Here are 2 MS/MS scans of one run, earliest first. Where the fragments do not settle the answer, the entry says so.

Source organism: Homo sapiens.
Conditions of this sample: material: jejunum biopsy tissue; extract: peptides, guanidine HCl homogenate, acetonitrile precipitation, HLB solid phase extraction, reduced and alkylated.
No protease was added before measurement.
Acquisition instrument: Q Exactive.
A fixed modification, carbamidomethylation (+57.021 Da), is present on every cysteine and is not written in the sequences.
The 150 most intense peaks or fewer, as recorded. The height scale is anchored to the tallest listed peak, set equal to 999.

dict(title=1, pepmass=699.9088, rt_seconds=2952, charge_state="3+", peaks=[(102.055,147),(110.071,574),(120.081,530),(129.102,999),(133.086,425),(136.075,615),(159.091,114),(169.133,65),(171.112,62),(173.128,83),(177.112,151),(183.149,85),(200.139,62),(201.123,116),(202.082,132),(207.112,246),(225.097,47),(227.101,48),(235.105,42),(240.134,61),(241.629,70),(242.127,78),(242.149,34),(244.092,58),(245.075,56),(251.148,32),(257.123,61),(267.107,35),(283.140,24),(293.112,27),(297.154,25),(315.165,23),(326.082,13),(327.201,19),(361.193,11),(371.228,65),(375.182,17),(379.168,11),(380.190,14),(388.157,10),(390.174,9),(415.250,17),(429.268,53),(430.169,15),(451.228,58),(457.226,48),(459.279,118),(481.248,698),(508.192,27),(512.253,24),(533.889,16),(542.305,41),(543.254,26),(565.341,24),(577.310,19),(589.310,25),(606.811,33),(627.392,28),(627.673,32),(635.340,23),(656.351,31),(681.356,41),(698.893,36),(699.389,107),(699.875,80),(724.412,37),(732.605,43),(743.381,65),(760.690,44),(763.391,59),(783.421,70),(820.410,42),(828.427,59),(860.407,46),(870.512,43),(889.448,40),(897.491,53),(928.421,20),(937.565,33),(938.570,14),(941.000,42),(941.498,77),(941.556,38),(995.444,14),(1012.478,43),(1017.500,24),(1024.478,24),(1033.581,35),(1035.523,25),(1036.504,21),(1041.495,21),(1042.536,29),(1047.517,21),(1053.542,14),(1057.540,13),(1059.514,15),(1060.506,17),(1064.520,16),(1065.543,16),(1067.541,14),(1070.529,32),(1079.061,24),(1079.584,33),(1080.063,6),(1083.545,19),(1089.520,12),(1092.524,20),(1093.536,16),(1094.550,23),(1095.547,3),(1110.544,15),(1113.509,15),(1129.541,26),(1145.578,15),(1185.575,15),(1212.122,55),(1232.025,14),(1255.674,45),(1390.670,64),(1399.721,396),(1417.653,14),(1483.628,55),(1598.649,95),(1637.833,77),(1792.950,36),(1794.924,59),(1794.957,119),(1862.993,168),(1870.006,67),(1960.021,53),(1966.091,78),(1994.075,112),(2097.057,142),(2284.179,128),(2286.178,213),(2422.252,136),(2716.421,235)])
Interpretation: not identified

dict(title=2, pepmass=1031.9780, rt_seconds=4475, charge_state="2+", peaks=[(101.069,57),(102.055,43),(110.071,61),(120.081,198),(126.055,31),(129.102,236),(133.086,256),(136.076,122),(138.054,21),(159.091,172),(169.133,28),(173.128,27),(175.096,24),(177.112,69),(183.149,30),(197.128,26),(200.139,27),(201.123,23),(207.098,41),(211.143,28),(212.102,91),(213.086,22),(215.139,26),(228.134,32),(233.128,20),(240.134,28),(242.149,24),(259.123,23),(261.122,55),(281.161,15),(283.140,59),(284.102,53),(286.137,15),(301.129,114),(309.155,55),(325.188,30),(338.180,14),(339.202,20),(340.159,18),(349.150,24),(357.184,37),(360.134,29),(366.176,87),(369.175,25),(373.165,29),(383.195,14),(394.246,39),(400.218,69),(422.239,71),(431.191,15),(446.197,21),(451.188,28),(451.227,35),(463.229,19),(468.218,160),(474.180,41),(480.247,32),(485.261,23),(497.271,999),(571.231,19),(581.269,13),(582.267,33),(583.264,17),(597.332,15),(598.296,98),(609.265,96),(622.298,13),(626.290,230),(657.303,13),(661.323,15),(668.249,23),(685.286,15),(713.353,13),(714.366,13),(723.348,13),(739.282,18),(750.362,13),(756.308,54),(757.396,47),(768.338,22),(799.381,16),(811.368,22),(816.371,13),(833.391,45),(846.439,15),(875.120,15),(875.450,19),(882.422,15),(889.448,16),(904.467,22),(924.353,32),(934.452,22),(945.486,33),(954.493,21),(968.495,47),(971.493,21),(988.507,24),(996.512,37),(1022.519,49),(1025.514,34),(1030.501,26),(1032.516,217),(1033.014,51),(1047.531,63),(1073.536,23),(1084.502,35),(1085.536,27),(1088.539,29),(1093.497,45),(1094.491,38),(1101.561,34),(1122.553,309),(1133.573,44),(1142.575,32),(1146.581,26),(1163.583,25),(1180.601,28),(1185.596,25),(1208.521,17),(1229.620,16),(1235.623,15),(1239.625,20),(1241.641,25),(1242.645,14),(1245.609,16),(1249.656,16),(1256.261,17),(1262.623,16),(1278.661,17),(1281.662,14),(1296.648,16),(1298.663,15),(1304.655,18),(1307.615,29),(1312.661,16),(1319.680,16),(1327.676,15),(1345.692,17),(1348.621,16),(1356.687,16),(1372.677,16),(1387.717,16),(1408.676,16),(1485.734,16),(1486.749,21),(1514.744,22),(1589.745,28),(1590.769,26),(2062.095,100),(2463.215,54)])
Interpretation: [Acetyl]-MWNPNAGQPGPNPYPPNIG
How sure: high, 99%
Peak labels:
400.22  y4
497.27  y5
757.40  y7
968.50  y9
1025.51  y10
1122.55  y11
1307.62  y13
1589.75  y16
360.13  b2
474.18  b3
571.23  b4
685.29  b5
756.31  b6
286.14  y3-17
383.20  y4-17
480.25  y5-17
668.25  b5-17
739.28  b6-17
924.35  b8-17
283.14  internal PNA
309.16  internal PNP
325.19  internal PNI
340.16  internal PNAG
366.18  internal PGPN
422.24  internal PPNI
463.23  internal PGPNP
468.22  internal PNAGQ
626.29  internal PGPNPY
101.07  imm. Q
136.08  imm. Y
159.09  imm. W